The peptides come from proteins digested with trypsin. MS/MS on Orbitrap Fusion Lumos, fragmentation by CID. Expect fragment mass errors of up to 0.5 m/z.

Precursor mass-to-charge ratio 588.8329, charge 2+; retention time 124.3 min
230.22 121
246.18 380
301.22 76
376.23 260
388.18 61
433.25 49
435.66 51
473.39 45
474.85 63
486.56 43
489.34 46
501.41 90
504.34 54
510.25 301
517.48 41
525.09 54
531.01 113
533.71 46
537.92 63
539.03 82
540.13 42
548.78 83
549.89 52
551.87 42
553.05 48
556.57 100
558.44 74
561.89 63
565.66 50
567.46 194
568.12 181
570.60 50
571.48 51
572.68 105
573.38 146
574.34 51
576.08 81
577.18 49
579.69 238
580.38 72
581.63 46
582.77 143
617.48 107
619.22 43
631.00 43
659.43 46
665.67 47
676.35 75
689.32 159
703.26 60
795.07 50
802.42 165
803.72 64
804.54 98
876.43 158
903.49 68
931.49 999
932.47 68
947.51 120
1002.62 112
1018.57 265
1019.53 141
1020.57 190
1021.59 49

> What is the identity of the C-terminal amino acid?
The residue is arginine (R).

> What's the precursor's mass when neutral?
(m/z − 1.00728) × 2 = 1175.651 Da.

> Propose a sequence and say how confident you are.
(tmt)-ASLGMLEAR, confident, 99%

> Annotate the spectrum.
y2 (246.18), b1 (301.22), b2 (388.18), a3 (473.39), b3 (501.41), b4 (558.44), precursor-18^2+ (579.69), y5 (619.22), y6 (676.35), b5 (689.32), b6 (802.42), y8 (876.43), a7 (903.49), b7 (931.49), b7 isotope (932.47), b8 (1002.62)

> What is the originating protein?
Dipeptidyl peptidase 1 (Ctsc, P80067), residues 261 to 269.

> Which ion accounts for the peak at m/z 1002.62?
Identity of m/z 1002.62: b8 - the first 8 residues (ASLGMLEA), charge 1+.